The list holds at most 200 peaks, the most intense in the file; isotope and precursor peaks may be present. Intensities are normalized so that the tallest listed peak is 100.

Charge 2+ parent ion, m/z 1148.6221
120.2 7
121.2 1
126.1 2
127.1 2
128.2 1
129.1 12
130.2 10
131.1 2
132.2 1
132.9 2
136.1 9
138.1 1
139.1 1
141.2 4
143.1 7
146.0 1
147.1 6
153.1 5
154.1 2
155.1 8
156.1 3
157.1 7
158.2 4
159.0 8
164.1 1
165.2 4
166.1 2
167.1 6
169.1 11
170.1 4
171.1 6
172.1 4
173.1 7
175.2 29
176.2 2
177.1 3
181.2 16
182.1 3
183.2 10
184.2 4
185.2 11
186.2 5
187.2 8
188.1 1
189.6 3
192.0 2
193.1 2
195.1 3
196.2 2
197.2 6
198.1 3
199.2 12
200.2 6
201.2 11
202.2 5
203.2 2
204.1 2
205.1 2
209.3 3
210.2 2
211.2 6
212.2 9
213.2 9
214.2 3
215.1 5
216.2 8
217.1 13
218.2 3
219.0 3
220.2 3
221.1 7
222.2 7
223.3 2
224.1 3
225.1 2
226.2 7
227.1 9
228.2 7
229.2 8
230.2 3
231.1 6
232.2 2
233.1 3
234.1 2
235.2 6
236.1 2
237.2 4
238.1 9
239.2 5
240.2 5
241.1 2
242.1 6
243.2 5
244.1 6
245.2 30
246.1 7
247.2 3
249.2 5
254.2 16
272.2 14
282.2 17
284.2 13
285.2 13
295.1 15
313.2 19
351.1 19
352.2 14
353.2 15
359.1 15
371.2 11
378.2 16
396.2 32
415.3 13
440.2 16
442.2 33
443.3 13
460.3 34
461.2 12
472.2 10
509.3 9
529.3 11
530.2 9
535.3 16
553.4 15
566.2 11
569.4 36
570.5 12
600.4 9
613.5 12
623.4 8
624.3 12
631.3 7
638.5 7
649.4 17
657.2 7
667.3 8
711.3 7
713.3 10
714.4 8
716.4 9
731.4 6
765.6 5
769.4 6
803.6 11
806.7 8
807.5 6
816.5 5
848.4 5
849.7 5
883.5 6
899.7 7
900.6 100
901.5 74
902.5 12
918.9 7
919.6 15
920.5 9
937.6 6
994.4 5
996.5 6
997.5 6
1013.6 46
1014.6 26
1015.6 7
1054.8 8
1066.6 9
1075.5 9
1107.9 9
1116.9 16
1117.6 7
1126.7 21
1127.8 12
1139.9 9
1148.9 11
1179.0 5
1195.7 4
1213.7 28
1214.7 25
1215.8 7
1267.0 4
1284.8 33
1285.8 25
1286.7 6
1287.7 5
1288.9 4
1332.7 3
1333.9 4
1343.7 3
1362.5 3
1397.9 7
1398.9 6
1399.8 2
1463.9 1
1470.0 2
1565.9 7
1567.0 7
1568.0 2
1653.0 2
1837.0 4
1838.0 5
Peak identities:
| m/z | ion |
|---|---|
| 175.2 | y1 +R |
| 569.4 | y5 |
| 716.4 | y6 +F |
| 803.6 | y7 +S |
| 900.6 | y8 +P |
| 1013.6 | y9 +L |
| 1126.7 | y10 +I |
| 1213.7 | y11 +S |
| 1284.8 | y12 +A |
| 1397.9 | y13 +L |
| 1565.9 | y15 +PA |
| 1653.0 | y16 +S |
| 1837.0 | y18 +PS |
| 245.2 | b2 +M(ox)P |
| 359.1 | b4 +GG |
| 460.3 | b5 +T |
| 731.4 | b8 +PSS |
| 157.1 | y1-H2O |
| 1195.7 | y11-H2O |
| 227.1 | b2-H2O |
| 284.2 | b3-H2O |
| 442.2 | b5-H2O |
| 713.3 | b8-H2O |
| 217.1 | a2 |
| 529.3 | a6 |
| 1139.9 | prec-H2O²⁺ |
| 443.3 | b5-H2O 13C |
| 461.2 | b5 13C |
| 570.5 | y5 13C |
| 901.5 | y8 13C |
| 1014.6 | y9 13C |
| 1127.8 | y10 13C |
| 1214.7 | y11 13C |
| 1285.8 | y12 13C |
| 1398.9 | y13 13C |
| 1567.0 | y15 13C |
| 1838.0 | y18 13C |
What it could be:
- M(ox)PGGTPSSPALASILPSFPALLR 99%
Mods: oxidation on M1
Elemental formula: C104H170N26O30S
Precursor error: -0.0 ppm
Intensity explained: 40%
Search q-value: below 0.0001
Source protein: 3-hydroxyacyl-CoA dehydrogenase (MSMEG_5720, A0R465)
Protein positions: 228-250
Stretches of unproven order: M1-P2, P6-S7, P9-A10, P19-L22

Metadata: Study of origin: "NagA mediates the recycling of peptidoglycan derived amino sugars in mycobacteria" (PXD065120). Sample source (organism): Mycolicibacterium smegmatis. The peptides come from proteins digested with trypsin. Instrument used: Orbitrap Fusion. MS2 resolution: low (0.5 m/z tolerance).